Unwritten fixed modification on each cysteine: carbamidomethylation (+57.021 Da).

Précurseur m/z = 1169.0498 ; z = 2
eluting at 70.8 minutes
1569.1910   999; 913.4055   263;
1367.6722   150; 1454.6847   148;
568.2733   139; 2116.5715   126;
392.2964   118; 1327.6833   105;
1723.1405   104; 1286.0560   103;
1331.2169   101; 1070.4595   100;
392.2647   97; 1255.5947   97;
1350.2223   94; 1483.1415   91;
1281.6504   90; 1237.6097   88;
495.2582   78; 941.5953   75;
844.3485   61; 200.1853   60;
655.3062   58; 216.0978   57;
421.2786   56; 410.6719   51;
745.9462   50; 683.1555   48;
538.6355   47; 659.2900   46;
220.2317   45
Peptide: [-17.0265]-QLSQQSDLSLALTQCGEAYNK
Confidence in the match: very likely, 90%
Modifications: cyclisation to pyroglutamate on the N-terminus
Formula: C98H157N27O37S
Calculated mass: 2336.0954 Da
Precursor mass error: -4.4 ppm
From protein: Sh3-containing grb2-like protein 1 (Endophilin II) (A0A3Q0KKB5)
Location: 103-123
Organism: Schistosoma mansoni
Residues the ladder does not order: Q1-Q5, D7-L8, L10-L12, T13-E17, A18-K21
Annotation: 495.2582 is y4; 1070.4595 is y9; 1367.6722 is y12 +LAL; 1454.6847 is y13 +S; 568.2733 is b5; 655.3062 is b6 +S

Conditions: The sample material stems from Schistosoma mansoni. Protease: trypsin. Source instrument: Q Exactive HF.